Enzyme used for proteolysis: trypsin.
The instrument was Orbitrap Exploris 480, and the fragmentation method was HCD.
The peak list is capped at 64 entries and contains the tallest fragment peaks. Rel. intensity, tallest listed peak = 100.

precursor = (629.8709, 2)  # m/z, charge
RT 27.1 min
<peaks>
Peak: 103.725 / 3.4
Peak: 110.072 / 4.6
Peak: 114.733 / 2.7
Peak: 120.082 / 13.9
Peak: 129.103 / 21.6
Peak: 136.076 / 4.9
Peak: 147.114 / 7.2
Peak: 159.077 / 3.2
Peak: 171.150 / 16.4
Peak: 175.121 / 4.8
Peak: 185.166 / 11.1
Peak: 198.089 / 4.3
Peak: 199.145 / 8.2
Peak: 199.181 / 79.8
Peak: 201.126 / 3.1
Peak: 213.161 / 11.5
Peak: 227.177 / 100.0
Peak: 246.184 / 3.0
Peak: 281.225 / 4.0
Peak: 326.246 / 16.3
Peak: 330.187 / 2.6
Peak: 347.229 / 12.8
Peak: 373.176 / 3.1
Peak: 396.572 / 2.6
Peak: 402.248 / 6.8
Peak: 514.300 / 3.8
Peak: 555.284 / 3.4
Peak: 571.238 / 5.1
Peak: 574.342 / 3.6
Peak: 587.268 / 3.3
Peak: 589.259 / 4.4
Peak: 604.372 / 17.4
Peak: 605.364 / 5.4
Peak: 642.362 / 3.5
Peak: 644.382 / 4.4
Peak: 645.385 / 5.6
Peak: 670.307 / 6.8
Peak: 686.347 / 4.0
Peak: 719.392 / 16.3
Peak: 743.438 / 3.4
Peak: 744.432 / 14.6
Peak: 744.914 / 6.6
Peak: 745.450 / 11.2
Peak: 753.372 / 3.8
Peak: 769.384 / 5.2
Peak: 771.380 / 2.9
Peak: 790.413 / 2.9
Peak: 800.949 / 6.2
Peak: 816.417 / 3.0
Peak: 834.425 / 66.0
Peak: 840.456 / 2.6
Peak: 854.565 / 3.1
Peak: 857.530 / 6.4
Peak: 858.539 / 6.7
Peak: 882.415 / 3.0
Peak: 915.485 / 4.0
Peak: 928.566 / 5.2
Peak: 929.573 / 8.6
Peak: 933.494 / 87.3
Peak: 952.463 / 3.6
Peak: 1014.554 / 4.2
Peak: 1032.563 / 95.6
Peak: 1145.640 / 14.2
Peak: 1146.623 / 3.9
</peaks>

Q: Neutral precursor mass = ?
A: M = (m/z − 1.00728) × 2 = 1257.727 Da.

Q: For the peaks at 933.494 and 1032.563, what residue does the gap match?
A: Gap 99.069: valine (V), residue mass 99.068.

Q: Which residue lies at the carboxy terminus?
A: The residue is lysine (K).

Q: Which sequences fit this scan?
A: {"ILVVDDSGLTVK": "near certain, 99%"}

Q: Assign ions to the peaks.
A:
129.103: y1-18
147.114: y1
171.150: int. VV-28
185.166: int. LV-28
199.145: int. VV
199.181: a2
201.126: int. TV
213.161: int. LV
227.177: b2
246.184: y2
326.246: b3
347.229: y3
373.176: int. DSGL
604.372: y6
719.392: y7
816.417: y8-18
834.425: y8
915.485: y9-18
933.494: y9
1014.554: y10-18
1032.563: y10
1145.640: y11

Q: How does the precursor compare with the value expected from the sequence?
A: Compared with the calculated m/z (629.8663), the error amounts to +7.3 ppm.